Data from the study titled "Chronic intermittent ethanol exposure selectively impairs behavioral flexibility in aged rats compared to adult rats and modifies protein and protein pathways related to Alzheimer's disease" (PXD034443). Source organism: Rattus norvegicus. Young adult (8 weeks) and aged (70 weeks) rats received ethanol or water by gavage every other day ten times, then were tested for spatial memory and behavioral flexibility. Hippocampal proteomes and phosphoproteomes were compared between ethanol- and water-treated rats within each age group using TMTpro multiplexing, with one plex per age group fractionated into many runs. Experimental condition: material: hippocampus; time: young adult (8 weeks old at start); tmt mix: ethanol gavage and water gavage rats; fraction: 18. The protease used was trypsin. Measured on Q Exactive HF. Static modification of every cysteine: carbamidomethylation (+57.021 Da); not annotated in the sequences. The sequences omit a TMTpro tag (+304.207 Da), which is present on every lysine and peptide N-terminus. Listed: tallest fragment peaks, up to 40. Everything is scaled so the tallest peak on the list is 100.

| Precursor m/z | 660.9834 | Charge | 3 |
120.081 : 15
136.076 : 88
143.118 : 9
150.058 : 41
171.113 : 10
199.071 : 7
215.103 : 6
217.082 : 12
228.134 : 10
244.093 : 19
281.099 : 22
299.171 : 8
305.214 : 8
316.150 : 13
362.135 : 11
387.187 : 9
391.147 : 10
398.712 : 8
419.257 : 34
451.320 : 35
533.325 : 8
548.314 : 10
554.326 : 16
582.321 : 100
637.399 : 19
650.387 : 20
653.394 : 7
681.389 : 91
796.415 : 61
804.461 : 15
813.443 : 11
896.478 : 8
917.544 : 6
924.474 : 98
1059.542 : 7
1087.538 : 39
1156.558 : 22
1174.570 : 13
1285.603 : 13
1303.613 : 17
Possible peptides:
  NYVDQYSEVAVQMM, confident
Modifications: only the fixed ones; Molecular formula: C80[13C]7H134N18[15N]2O28S2; Calculated monoisotopic mass: 1979.9293 Da; Matched intensity: 83%; Source protein: Prosaposin (Psap, P10960); Location: 242-255; Taxon: Rattus norvegicus; Precursor neutral mass: 1979.928 Da
Annotated peaks: Y immonium 136.076, internal VA-CO 143.118, y1 150.058, internal VA 171.113, internal SE-H2O 199.071, internal VD 215.103, internal SE 217.082, internal VQ 228.134, internal DQ 244.093, y2 281.099, internal AVQ 299.171, intact tag 305.214, internal SEV 316.150, internal SEVA 387.187, y3-H2O 391.147, b1 419.257, a2 554.326, b2 582.321, a3 653.394, b3 681.389, b4 796.415, a5 896.478, b5 924.474, a6 1059.542, b6 1087.538, b7-H2O 1156.558, b7 1174.570, b8-H2O 1285.603, b8 1303.613